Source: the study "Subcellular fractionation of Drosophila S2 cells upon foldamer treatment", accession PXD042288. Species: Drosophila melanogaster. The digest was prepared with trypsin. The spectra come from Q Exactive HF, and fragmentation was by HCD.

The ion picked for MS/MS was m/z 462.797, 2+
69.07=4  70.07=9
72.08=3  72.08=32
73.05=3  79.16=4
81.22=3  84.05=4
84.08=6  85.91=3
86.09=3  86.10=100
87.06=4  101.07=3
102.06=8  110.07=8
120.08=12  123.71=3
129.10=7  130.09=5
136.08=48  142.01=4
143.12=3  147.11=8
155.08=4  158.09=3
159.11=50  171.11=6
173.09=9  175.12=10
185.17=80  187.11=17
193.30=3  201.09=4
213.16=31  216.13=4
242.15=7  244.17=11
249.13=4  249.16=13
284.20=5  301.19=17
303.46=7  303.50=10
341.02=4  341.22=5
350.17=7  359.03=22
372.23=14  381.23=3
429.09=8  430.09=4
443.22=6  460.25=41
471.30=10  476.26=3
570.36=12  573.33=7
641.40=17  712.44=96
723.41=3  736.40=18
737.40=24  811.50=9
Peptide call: IVAAVVAGPK
Match probability: 99%
Mods: none; Chemical formula: C43H77N11O11; Explained intensity: 55%; Cleavages seen: 9 of 9; Precursor neutral mass: 923.579 Da; Order not shown by the fragments: none
Ions assigned: Imm-P 70.07, Imm-V 72.08, Imm-K-NH3 84.08, Imm-L/I 86.10, y1-H2O 129.10, y1-NH3 130.09, int VA-CO 143.12, y1 147.11, int GP 155.08, int VA 171.11, a2 185.17, b2 213.16, int VAA 242.15, y2 244.17, b3 284.20, y3 301.19, y4 372.23, y5 471.30, y6 570.36, y7 641.40, y8 712.44, y9 811.50